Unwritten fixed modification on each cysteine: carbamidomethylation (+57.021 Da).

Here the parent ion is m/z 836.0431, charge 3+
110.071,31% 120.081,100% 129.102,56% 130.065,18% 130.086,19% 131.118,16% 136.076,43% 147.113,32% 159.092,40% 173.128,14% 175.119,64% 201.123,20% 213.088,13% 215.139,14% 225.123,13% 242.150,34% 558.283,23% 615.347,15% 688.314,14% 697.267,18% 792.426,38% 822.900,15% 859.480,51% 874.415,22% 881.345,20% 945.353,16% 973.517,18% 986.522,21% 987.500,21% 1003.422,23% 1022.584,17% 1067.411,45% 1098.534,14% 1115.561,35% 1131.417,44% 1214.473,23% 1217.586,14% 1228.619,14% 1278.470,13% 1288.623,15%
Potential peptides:
1. IQSVKTEAEELFGETM[Oxidation]EM[Oxidation]MDR (prob. 50%)
2. IQSVKTEAEELFGETM[Oxidation]EMM[Oxidation]DR (prob. 35%)
From protein: Laminin subunit beta-3 (LAMB3, Q13751) | Position in protein: 1105-1125 | Taxon: Homo sapiens | Observed mass: 2505.107 Da
Assignments (best match):
120.081  immonium F
175.119  y1
225.123  b2-NH3
242.150  b2
558.283  b10^2+
697.267  y5
822.900  b15-H2O^2+
881.345  y7-CH4SO
945.353  y7
986.522  b9
1067.411  y9-CH4SO
1098.534  b10-NH3
1115.561  b10
1131.417  y9
1278.470  y10

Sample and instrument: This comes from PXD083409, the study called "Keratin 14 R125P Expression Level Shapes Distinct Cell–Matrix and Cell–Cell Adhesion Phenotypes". The sample was prepared from Homo sapiens. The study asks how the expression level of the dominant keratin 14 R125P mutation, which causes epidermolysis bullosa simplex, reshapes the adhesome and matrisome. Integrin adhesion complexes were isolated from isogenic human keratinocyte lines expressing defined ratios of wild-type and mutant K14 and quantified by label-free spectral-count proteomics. Conditions of this sample: material: integrin adhesion complexes from keratinocytes; time: 72 h culture; extract: DTBP-crosslinked integrin adhesion complex isolation, in-gel trypsin digestion. Protein digestion was performed with trypsin. Recorded on Q Exactive HF.